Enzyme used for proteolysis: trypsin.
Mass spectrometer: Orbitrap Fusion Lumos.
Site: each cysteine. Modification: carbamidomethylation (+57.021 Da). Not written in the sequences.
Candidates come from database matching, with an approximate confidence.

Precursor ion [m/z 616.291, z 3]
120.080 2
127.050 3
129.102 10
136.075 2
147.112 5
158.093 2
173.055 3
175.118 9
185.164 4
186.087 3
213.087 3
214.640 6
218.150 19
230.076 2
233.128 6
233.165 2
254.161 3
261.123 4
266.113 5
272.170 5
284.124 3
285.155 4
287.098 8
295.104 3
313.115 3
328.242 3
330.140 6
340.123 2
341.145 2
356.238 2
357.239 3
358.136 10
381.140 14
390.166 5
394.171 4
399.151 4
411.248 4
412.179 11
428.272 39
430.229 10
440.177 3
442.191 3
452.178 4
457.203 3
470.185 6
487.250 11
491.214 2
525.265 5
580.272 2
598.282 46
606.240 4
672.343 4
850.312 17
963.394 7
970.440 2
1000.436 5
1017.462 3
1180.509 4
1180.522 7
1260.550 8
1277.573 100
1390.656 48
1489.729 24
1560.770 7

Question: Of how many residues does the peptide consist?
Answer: It has 16 residues.

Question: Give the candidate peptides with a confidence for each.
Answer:
1. GDNAVIPYETDEDPRR (prob. 0.99)

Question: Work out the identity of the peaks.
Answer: immonium Y = 136.075; y1-NH3 = 158.093; b2 = 173.055; y1 = 175.118; internal NA = 186.087; internal DP = 213.087; y3 2+ = 214.640; internal DN = 230.076; internal PY-CO = 233.128; internal PR = 254.161; internal PY = 261.123; internal NAV = 285.155; b3 = 287.098; a4 = 330.140; b4-H2O = 340.123; b4 = 358.136; internal PYE = 390.166; y3-NH3 = 411.248; y3 = 428.272; b5-NH3 = 440.177; b5 = 457.203; internal PYET = 491.214; internal PYETD = 606.240; y5 = 672.343; y8-NH3 = 1000.436; y8 = 1017.462; y9 = 1180.522; y10-NH3 = 1260.550; y10 = 1277.573; y11 = 1390.656; y12 = 1489.729; y13 = 1560.770